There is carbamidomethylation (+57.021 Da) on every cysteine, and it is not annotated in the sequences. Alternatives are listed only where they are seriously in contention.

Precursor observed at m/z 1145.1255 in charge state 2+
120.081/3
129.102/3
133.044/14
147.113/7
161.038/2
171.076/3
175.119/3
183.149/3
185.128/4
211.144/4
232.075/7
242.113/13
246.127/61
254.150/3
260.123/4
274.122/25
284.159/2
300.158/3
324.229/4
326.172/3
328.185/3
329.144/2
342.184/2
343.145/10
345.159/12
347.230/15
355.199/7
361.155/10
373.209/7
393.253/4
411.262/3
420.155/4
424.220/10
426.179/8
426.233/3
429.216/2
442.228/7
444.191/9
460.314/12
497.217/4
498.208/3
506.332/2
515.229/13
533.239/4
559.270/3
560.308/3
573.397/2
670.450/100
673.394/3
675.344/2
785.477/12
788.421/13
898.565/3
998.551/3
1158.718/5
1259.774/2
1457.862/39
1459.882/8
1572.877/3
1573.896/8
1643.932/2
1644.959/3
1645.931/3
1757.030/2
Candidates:
1) CISTALADPTTFLLDPLLSLK | 99%
Molecular formula: C104H173N23O32S | Precursor error: +1.2 ppm | Protein: Eukaryotic translation initiation factor 3 subunit M (LOC118263919, A0A2H1VD71) | Location: 208-228 | Organism: Spodoptera frugiperda | Observed mass: 2288.236 Da | Stretches of unproven order: C1-I2, T4-A5, P9-T10, F12-L13, S19-L20
Fragment matches: F immonium at 120.081, y1-H2O at 129.102, a1 at 133.044, y1 at 147.113, int(PL-CO) at 183.149, int(AL) at 185.128, int(PL) at 211.144, int(STA-H2O) at 242.113, a2 at 246.127, int(STA) at 260.123, b2 at 274.122, int(LAD) at 300.158, int(PLL) at 324.229, int(LDP) at 326.172, b3-H2O at 343.145, y3 at 347.230, b3 at 361.155, int(ISTA) at 373.209, int(PLLS) at 411.262, b4-H2O at 444.191, y4 at 460.314, b5-H2O at 515.229, b5 at 533.239, int(PTTFL) at 560.308, y5 at 573.397, y6 at 670.450, int(PTTFLL) at 673.394, y7 at 785.477, y8 at 898.565, y10 at 1158.718, y11 at 1259.774, y13 at 1457.862, y14 at 1572.877, y15 at 1643.932, y16 at 1757.030

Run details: Organisms in this study: Spodoptera frugiperda and Trichoplusia ni. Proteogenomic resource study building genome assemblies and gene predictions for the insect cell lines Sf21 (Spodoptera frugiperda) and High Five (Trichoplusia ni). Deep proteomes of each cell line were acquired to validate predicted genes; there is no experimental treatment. Sample conditions: strain: Sf21; material: cells; extract: tryptic peptides, high pH reversed-phase prefractionated; method: MaxQuant Andromeda peak list, HCD FTMS. Digestion was done with trypsin. Processing: isotope clusters collapsed and converted to charge 1; other peaks left as measured.